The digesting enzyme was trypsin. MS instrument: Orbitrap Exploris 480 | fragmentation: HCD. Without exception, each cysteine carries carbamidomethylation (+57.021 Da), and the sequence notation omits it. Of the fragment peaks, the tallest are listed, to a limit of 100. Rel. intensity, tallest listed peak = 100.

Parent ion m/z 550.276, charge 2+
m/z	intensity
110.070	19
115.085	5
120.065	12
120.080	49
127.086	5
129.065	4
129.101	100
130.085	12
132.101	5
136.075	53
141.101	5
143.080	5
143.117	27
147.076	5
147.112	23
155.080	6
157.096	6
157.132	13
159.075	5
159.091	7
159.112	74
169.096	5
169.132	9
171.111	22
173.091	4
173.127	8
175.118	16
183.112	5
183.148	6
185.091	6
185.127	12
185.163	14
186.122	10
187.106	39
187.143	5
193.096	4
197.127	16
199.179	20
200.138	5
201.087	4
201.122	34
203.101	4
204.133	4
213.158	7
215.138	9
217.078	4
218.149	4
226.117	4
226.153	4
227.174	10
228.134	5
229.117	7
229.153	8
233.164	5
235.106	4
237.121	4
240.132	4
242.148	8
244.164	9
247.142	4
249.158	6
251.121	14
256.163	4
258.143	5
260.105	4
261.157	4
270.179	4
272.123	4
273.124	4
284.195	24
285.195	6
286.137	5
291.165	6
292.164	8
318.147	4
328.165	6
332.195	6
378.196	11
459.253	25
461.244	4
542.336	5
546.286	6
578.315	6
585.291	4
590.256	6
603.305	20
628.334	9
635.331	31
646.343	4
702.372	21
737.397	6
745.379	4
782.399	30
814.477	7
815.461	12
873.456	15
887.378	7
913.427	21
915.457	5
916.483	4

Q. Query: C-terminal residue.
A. It is lysine (K).

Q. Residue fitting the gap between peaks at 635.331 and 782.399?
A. Delta = 147.068; match: phenylalanine (F) (residue mass 147.068).

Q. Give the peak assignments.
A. 147.112 is y1 | 291.165 is y3 | 378.196 is y4 | 578.315 is y6 | 635.331 is y7 | 782.399 is y8 | 187.106 is b2 | 318.147 is b3 | 129.101 is y1-18 | 130.085 is y1-17 | 169.096 is b2-18 | 159.112 is a2 | 240.132 is int(GSL-18) | 258.143 is int(GSL) | 120.080 is immonium F

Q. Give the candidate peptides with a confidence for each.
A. SVMFGSLSGSK (prob. 0.98)